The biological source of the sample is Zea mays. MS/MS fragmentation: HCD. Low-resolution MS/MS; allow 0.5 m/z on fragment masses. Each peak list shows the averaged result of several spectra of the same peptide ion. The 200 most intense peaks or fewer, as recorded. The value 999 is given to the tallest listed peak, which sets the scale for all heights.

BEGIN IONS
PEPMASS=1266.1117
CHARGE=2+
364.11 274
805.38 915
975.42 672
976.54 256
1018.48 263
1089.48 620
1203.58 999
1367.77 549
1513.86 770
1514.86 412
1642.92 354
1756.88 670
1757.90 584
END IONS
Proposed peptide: AQFSELVNEFYNNGLTSNLAGSR
Posterior probability: 0.90
Modified residues: none
Chemical formula: C110H167N31O38
Protein's organism: Zea mays
Peak assignments: 805.38 is y8, 975.42 is y10, 976.54 is y10 13C, 1018.48 is b9, 1089.48 is y11, 1203.58 is y12, 1513.86 is y14, 1514.86 is y14 13C, 1642.92 is y15, 1756.88 is y16, 1757.90 is y16 13C